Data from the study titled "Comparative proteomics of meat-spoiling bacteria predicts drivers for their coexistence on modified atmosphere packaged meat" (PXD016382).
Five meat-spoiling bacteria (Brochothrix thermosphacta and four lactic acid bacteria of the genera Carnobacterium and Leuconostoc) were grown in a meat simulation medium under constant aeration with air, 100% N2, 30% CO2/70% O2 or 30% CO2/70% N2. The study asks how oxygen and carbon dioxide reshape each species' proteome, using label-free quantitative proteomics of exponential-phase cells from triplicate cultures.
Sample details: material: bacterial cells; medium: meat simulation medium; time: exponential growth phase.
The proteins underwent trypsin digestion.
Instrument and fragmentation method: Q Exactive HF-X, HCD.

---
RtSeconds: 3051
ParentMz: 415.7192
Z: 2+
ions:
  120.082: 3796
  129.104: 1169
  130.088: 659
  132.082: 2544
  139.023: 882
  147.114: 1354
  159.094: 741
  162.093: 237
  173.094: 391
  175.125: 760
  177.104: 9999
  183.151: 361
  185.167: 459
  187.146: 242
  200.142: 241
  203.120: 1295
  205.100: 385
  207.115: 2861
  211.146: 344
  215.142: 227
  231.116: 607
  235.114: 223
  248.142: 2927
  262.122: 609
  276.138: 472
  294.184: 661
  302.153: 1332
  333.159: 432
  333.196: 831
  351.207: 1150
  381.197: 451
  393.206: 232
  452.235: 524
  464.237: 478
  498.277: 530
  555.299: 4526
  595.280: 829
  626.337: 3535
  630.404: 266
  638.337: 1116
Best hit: (cam)-FAGFGFK (strong, 85%)
Modified residues: carbamidomethylation on the N-terminus | Monoisotopic mass: 829.4123 Da | Precursor mass error: +13.9 ppm | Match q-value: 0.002
Peak annotations: 177.104 = a1, 555.299 = y5, 120.082 = imm(F), 626.337 = y6, 248.142 = a2, 147.114 = y1, 129.104 = y1-18, 351.207 = y3, 333.196 = y3-18, 294.184 = y2, 130.088 = y1-17, 262.122 = internal-GFG, 498.277 = y4, 276.138 = b2, 333.159 = b3, 205.100 = b1